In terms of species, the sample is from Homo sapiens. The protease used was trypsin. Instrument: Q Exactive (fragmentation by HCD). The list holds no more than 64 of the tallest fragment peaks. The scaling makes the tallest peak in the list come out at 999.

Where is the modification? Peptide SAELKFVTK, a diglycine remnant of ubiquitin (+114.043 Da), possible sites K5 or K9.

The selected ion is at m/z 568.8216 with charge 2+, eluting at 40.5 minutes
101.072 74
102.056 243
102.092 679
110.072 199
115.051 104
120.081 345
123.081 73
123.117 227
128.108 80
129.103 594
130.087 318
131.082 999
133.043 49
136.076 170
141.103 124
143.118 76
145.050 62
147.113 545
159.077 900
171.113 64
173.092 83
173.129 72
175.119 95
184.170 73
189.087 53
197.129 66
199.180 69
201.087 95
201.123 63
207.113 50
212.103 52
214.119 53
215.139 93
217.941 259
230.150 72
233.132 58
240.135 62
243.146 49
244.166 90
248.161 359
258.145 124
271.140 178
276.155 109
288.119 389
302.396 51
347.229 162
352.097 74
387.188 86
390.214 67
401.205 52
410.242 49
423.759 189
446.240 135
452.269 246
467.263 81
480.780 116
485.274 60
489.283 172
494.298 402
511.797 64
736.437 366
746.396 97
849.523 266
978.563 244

Modified at K5: SAELK[GG]FVTK. A fit to y(1)+ at 147.113, y(2)+ at 248.161 and y(4)+ at 494.298 is obtained with K5 and not with K9.

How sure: 0.99
Assigned peaks: y(1)+ = 147.113 | y(2)+ = 248.161 | y(3)+ = 347.229 | y(4)+ = 494.298 | y(5)+ = 736.437 | y(6)+ = 849.523 | y(7)+ = 978.563 | b(2)+ = 159.077 | b(3)+ = 288.119 | b(4)+ = 401.205 | y(1)-H2O+ = 129.103 | y(1)-NH3+ = 130.087 | y(2)-H2O+ = 230.150 | y(7)-H2O++ = 480.780 | a(2)+ = 131.082 | internal AE-CO = 173.092 | internal VT-CO = 173.129 | internal AE = 201.087 | internal VT = 201.123 | internal K[GG]F = 390.214 | internal ELK[GG]-H2O = 467.263 | internal ELK[GG] = 485.274 | internal K[GG]FV = 489.283 | Imm-E = 102.056 | Imm-F = 120.081